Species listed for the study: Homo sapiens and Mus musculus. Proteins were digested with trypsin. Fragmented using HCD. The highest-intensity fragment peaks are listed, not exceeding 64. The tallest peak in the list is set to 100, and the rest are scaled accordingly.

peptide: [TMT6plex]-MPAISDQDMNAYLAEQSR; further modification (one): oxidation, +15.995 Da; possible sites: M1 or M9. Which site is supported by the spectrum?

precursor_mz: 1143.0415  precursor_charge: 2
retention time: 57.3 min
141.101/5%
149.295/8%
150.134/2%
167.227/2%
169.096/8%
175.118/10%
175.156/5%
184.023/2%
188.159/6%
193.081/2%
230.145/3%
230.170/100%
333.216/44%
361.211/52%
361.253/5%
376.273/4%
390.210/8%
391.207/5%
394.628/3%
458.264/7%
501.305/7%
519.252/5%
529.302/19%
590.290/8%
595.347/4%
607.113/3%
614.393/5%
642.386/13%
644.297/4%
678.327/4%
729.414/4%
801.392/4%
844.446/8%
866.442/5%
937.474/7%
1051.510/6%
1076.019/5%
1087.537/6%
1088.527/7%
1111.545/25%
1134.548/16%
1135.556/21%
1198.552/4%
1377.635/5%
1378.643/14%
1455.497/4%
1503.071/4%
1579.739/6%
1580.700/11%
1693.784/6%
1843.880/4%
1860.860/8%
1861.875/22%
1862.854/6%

Answer: M9 ([TMT6plex]-MPAISDQDM[Oxidation]NAYLAEQSR). What is seen for b1 at 361.211, b3 at 529.302 and b4 at 642.386 fits M9 and does not fit M1.

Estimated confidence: confident, 99%
Peaks accounted for:
  175.118 y1
  390.210 y3
  519.252 y4
  590.290 y5
  866.442 y7
  937.474 y8
  1051.510 y9
  1198.552 y10
  361.211 b1
  458.264 b2
  529.302 b3
  642.386 b4
  729.414 b5
  844.446 b6
  1087.537 b8
  1134.548 y10-64
  1377.635 y12-64
  333.216 a1
  501.305 a3
  614.393 a4
  141.101 internal PA-28
  169.096 internal PA
  230.170 whole tag
  1135.556 y10-64 iso1